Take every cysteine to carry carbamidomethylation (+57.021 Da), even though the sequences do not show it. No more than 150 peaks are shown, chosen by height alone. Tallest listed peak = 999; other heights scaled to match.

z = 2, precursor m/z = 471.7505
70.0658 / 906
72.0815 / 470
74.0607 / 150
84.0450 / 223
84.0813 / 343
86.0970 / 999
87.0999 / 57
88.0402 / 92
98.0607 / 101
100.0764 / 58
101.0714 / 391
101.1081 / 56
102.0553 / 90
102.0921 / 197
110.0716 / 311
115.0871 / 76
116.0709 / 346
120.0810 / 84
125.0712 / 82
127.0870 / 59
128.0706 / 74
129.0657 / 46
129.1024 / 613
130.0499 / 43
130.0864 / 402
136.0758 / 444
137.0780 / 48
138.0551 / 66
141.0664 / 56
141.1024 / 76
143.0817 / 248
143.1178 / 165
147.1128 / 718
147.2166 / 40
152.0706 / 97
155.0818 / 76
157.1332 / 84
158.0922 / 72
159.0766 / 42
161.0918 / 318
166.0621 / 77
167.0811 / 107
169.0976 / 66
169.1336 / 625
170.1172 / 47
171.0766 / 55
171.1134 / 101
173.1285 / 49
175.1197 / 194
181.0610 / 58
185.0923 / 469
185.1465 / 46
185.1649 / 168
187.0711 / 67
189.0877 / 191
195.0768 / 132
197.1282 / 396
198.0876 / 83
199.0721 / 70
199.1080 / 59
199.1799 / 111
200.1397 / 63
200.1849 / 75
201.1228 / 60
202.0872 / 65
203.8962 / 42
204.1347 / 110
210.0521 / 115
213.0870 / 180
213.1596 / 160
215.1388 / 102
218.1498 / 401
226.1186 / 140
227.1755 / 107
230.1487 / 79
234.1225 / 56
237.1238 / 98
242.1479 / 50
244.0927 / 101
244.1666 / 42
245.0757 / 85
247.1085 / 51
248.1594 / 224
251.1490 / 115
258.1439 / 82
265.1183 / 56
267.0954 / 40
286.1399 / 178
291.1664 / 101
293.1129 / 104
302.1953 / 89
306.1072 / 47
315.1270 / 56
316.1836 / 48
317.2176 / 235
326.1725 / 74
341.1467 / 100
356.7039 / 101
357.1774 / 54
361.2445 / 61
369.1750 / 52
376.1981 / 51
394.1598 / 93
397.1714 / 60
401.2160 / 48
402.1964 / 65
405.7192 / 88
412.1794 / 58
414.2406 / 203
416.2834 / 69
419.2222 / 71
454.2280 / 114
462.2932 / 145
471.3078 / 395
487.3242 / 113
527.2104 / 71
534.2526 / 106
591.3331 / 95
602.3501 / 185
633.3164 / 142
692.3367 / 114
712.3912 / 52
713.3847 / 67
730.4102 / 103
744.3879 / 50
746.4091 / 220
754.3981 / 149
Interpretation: DPQDAVVAK
Reliability: 0.99
Also possible: none close
Modified residues: none
Calculated mass: 941.4818 Da
Observed mass: 941.486 Da
Annotated peaks: imm(P) = 70.0658, y1 = 147.1128, y1-H2O = 129.1024, imm(V) = 72.0815, a2 = 185.0923, y1-NH3 = 130.0864, y2 = 218.1498, imm(Q) = 101.0714, imm(K-NH3) = 84.0813, y3 = 317.2176, imm(Q-NH3) = 84.0450, y6 = 602.3501, b2 = 213.0870, internal DAV = 286.1399, b2-H2O = 195.0768, y5 = 487.3242, y7 = 730.4102, y7-H2O++ = 356.7039, b3 = 341.1467, a1 = 88.0402, y8-NH3++ = 405.7192, b5 = 527.2104, y4 = 416.2834, y7-NH3 = 713.3847, y2-H2O = 200.1397, y2-NH3 = 201.1228, internal PQDA = 412.1794, imm(K) = 101.1081, y5++ = 244.1666

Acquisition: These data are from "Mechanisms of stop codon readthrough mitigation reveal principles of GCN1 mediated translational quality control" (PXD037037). The study covers Caenorhabditis elegans and Homo sapiens. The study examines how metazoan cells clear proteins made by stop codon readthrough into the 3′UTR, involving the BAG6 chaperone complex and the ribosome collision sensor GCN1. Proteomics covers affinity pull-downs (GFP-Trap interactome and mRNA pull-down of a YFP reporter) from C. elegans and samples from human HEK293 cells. Peptides were generated by digestion with trypsin. Instrument: Q Exactive HF, HCD.